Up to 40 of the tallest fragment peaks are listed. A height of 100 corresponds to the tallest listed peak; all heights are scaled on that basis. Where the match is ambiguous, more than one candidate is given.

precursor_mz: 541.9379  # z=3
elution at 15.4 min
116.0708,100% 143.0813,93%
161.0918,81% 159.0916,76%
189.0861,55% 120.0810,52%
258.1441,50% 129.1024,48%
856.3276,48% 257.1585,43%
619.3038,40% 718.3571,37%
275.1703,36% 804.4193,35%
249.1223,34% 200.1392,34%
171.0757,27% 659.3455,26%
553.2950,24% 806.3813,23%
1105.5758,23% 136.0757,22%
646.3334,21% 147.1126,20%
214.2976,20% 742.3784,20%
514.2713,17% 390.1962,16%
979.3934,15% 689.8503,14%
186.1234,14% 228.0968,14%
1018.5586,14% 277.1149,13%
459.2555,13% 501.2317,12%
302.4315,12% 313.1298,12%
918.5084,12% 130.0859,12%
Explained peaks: a2 (161.0918); imm. W (159.0916); b2 (189.0861); y2-NH3 (258.1441); y1-H2O (129.1024); y2-H2O (257.1585); y5 (619.3038); y12++ (718.3571); y2 (275.1703); y6 (804.4193); b2-H2O (171.0757); y9++ (553.2950); y9 (1105.5758); y10++ (646.3334); y1 (147.1126); y3 (390.1962); y11++ (689.8503); b3-H2O (228.0968); y8 (1018.5586); y7++ (459.2555); y4-NH3 (501.2317); y1-NH3 (130.0859)
Top candidate: STGSWSTLK[+57.0215]TQDQK 90%
Chemical formula: C68H110N20O26 | Calculated mass: 1622.7900 Da | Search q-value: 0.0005 | Protein match: Complement factor B (CFB, P00751) | Species: Homo sapiens | Neutral mass: 1622.792 Da | Stretches of unproven order: S1-T2, T10-Q11

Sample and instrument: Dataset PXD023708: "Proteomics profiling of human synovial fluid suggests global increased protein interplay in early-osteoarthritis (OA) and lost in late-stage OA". Material from Homo sapiens was analysed. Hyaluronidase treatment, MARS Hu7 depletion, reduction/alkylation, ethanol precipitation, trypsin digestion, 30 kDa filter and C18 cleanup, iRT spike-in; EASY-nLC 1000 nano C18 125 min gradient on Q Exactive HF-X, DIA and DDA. Recorded for this sample: material: synovial fluid; clinical group: knee osteoarthritis. The digest was prepared with trypsin. Fragmentation: HCD; instrument: Q Exactive HF-X.